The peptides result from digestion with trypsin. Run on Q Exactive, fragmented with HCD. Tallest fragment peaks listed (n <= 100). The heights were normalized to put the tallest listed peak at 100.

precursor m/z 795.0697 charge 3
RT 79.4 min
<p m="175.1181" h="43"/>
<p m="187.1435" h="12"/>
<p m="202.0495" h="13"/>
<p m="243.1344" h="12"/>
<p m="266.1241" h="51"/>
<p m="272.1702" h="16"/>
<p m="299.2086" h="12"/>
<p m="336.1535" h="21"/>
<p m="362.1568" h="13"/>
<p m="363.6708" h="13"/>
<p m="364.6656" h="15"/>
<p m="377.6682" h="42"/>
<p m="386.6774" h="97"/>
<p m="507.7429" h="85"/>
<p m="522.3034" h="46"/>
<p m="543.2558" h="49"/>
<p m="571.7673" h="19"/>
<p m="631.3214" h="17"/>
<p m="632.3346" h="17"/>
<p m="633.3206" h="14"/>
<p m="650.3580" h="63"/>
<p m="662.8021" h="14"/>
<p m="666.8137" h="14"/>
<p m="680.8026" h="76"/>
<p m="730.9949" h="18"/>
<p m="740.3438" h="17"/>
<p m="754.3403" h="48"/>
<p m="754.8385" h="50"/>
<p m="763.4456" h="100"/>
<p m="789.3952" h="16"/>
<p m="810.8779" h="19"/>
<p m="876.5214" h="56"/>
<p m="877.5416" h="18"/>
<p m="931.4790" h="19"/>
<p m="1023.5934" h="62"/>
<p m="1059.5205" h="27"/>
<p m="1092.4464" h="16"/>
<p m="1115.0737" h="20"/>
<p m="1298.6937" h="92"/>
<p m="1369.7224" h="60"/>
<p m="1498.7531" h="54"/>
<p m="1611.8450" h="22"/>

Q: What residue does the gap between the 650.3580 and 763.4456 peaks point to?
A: Measured gap 113.0876 versus residue mass 113.0841: a match to leucine or isoleucine (L/I).

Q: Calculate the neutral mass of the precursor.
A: 2382.187 Da, where the mass equals 3 times (m/z − 1.00728).

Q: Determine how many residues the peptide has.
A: 20 residues.

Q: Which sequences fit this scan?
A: HQNPGHTLEAGW(diox)FLLQYALR - 0.90

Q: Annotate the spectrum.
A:
y(1) 175.1181
int(LE) 243.1344
b(2) 266.1241
b(6)^2 336.1535
b(3)-H2O 362.1568
b(7)-H2O^2 377.6682
b(7)^2 386.6774
b(9)^2 507.7429
y(4) 522.3034
b(10)^2 543.2558
b(11)^2 571.7673
y(5) 650.3580
b(12)^2 680.8026
b(13)^2 754.3403
b(13)^2 isotope 754.8385
y(6) 763.4456
parent-NH3^3 789.3952
b(14)^2 810.8779
y(7) 876.5214
y(8) 1023.5934
y(10) 1298.6937
y(11) 1369.7224
y(12) 1498.7531
y(13) 1611.8450

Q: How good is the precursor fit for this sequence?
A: The m/z should be 795.0696 in theory, so the error is +0.2 ppm.

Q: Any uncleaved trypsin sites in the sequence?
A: No.

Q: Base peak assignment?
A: The annotation at m/z 763.4456 is y(6), which stands for the last 6 residues (LQYALR), charge 1+.